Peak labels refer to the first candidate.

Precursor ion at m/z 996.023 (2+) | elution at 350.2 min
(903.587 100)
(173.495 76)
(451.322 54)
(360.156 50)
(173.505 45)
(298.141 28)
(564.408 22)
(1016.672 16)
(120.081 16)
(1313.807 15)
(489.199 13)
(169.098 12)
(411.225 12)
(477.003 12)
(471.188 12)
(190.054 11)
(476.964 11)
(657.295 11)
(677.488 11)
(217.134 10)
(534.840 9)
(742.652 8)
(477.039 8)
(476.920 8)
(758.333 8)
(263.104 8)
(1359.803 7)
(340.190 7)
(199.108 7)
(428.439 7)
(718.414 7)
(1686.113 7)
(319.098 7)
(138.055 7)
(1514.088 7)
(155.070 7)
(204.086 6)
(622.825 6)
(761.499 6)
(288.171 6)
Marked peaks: 451.322 y1+ +K(tmtpro), 564.408 y2+ +L, 677.488 y3+ +L, 903.587 y5+ +PE, 1016.672 y6+ +L, 1313.807 y9+ +PAE, 190.054 b1+ +(ac)-M(ox), 319.098 b2+ +E, 298.141 internal PAE, 340.190 internal ELP, 360.156 internal PFD, 411.225 internal PAEL, 489.199 internal EPFD, 657.295 internal PFDPAE, 120.081 immonium F
Likeliest peptide: (ac)-M(ox)EPFDPAELPELLK(tmtpro) - 99%
Elemental formula: C85[13C]7H144N16[15N]2O28S | Matched intensity: 55% | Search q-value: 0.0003 | Precursor neutral mass: 1990.031 Da

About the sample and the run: Species: Mus musculus. enzyme=trypsin. Acquisition: HCD on Orbitrap Fusion.